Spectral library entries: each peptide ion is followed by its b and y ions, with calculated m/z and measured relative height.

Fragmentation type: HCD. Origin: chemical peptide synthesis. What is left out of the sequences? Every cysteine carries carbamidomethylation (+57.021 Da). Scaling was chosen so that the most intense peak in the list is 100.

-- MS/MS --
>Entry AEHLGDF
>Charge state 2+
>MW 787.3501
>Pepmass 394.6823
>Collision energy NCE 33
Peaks
(166.09, 89) y1
(201.09, 1) b2
(281.11, 11) y2
(312.14, 2) b6^2
(338.15, 100) b3
(451.23, 16) b4
(508.25, 16) b5
(623.28, 37) b6
(717.32, 2) y6

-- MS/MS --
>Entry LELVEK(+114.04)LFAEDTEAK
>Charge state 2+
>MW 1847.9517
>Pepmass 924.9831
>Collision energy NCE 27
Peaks
(147.11, 8) y1
(218.15, 18) y2
(243.13, 59) b2
(347.19, 6) y3
(356.22, 64) b3
(448.24, 18) y4
(455.29, 20) b4
(563.27, 21) y5
(584.33, 21) b5
(633.32, 6) y10^2
(692.31, 29) y6
(697.84, 16) y11^2
(747.38, 26) y12^2
(763.35, 58) y7
(803.92, 36) y13^2
(826.47, 27) b6
(910.42, 100) y8
(939.55, 31) b7
(1023.50, 74) y9
(1086.62, 17) b8
(1157.66, 9) b9
(1265.64, 39) y10
(1286.70, 5) b10
(1394.68, 58) y11
(1401.73, 4) b11
(1493.75, 18) y12
(1606.83, 5) y13
(1631.82, 3) b13

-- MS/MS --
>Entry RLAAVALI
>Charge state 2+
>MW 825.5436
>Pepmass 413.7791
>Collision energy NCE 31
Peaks
(132.10, 25) y1
(245.19, 9) y2
(412.27, 8) b4
(511.34, 33) b5
(582.37, 100) b6
(695.46, 33) b7

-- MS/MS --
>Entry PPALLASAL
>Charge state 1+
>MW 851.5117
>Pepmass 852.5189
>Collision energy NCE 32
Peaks
(195.11, 8) b2
(203.14, 1) y2
(266.15, 48) b3
(290.17, 2) y3
(361.21, 2) y4
(379.23, 100) b4
(474.29, 2) y5
(492.32, 77) b5
(563.36, 61) b6
(587.38, 2) y6
(650.39, 35) b7
(721.42, 26) b8
(755.47, 10) y8

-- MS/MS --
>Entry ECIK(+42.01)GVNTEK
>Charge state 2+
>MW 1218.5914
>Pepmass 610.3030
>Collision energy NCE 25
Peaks
(147.11, 4) y1
(276.16, 3) y2
(290.08, 16) b2
(377.20, 7) y3
(403.16, 6) b3
(409.22, 9) y7^2
(465.77, 17) y8^2
(491.25, 27) y4
(545.78, 8) y9^2
(573.27, 5) b4
(590.31, 7) y5
(647.34, 100) y6
(729.36, 3) b6
(817.44, 52) y7
(930.53, 24) y8

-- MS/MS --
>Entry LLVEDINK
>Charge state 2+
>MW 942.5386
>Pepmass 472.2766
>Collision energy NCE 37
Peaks
(147.11, 15) y1
(227.18, 58) b2
(245.14, 3) y4^2
(261.16, 100) y2
(374.24, 35) y3
(489.27, 39) y4
(570.31, 3) b5
(618.31, 50) y5
(717.38, 83) y6
(830.46, 21) y7

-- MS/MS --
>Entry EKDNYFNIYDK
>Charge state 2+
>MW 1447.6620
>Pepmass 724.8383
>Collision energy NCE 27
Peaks
(147.11, 47) y1
(258.14, 12) b2
(262.14, 78) y2
(373.17, 24) b3
(425.20, 100) y3
(487.21, 9) b4
(538.29, 32) y4
(650.28, 10) b5
(652.33, 60) y5
(660.32, 53) y10^2
(797.35, 6) b6
(799.40, 93) y6
(911.39, 9) b7
(962.46, 39) y7
(1024.47, 16) b8
(1076.50, 38) y8
(1187.54, 8) b9
(1191.53, 97) y9
(1302.56, 14) b10

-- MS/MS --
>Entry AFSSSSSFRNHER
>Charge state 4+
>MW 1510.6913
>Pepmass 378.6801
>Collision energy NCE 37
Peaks
(175.12, 100) y1
(219.11, 13) b2
(304.16, 4) y2
(356.19, 6) y5^2
(429.72, 8) y6^2
(441.22, 14) y3
(473.24, 21) y7^2
(516.75, 30) y8^2
(555.26, 19) y4
(560.27, 37) y9^2
(603.78, 16) y10^2
(647.30, 6) y11^2

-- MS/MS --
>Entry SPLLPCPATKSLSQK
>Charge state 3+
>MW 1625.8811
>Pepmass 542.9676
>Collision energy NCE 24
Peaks
(185.09, 9) b2
(298.18, 20) b3
(411.26, 15) b4
(480.28, 2) y9^2
(560.29, 3) y10^2
(608.82, 100) y11^2
(665.36, 26) y12^2
(721.91, 23) y13^2
(959.55, 8) y9

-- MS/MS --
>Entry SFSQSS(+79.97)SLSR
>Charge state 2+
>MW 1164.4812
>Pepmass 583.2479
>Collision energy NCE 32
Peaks
(175.12, 63) y1
(235.11, 98) b2
(262.15, 18) y2
(322.14, 14) b3
(375.24, 25) y3
(716.30, 100) y6
(931.39, 99) y8

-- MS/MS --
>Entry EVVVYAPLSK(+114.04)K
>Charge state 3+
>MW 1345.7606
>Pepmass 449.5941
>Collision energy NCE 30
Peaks
(147.11, 7) y1
(229.12, 15) b2
(328.19, 18) b3
(343.71, 100) y5^2
(379.23, 9) y6^2
(389.25, 11) y2
(427.26, 13) b4
(460.76, 2) y7^2
(476.28, 54) y3
(589.37, 32) y4
(661.36, 5) b6
(686.42, 90) y5
(757.46, 21) y6
(920.52, 15) y7

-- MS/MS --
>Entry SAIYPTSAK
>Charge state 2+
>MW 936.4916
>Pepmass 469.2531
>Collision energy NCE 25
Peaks
(159.08, 28) b2
(252.14, 4) y5^2
(272.16, 32) b3
(305.18, 3) y3
(333.68, 4) y6^2
(390.22, 8) y7^2
(406.23, 3) y4
(435.22, 3) b4
(503.28, 100) y5
(666.35, 95) y6
(779.43, 49) y7
(850.47, 2) y8

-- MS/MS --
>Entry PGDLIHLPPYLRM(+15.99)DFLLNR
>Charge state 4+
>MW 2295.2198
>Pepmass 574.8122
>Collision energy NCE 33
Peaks
(155.08, 3) b2
(175.12, 6) y1
(270.11, 18) b3
(289.16, 1) y2
(317.17, 92) b6^2
(373.71, 14) b7^2
(383.19, 34) b4
(402.25, 4) y3
(422.24, 1) b8^2
(485.26, 8) y11^3
(496.28, 65) b5
(515.33, 4) y4
(517.61, 46) y12^3
(597.33, 3) y9^2
(600.99, 3) y14^3
(633.34, 53) b6
(662.40, 15) y5
(678.86, 6) y10^2
(727.38, 48) y11^2
(733.73, 5) y18^3
(746.42, 14) b7
(775.91, 100) y12^2
(777.43, 14) y6
(832.45, 9) y13^2
(900.98, 4) y14^2